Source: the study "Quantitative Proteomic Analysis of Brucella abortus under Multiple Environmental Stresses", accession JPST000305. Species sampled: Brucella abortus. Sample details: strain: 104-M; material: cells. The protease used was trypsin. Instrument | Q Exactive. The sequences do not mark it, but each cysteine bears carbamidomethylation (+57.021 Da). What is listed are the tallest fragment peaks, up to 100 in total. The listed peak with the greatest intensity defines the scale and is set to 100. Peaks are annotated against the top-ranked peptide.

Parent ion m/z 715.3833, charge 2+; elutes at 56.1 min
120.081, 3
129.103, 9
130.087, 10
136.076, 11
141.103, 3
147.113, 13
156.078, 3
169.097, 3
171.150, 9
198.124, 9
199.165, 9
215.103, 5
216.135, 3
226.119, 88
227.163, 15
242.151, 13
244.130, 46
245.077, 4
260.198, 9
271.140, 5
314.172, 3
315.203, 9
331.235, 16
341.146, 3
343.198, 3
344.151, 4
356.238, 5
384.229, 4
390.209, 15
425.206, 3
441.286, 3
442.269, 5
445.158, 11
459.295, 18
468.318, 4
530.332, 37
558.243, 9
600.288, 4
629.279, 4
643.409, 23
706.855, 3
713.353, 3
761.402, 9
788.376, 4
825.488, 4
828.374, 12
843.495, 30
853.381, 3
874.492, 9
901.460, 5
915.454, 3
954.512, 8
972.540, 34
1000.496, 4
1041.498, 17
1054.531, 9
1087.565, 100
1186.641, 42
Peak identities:
mz,ion
147.11,y1 +K
260.20,y2 +L
331.24,y3 +A
459.30,y4 +Q
530.33,y5 +A
843.50,y8 +EAL
972.54,y9 +E
1087.57,y10 +D
1186.64,y11 +V
244.13,b3 +GSV
343.20,b4 +V
129.10,y1-H2O
130.09,y1-NH3
441.29,y4-H2O
442.27,y4-NH3
825.49,y8-H2O
226.12,b3-H2O
216.14,a3
315.20,a4
215.10,VD internal
245.08,DE internal
271.14,AQA internal
314.17,VVD internal
384.23,ALAQ internal
445.16,DEEA internal
Peptide call: GSVVDEEALAQALK (prob. 99%)
Theoretical neutral mass: 1428.7460 Da; Precursor error: +4.2 ppm; Backbone bonds with an ion: 9 of 13; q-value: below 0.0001; Protein match: D-isomer specific 2-hydroxyacid dehydrogenase family protein (BruAb2_0251, Q579J7); Protein positions: 234-247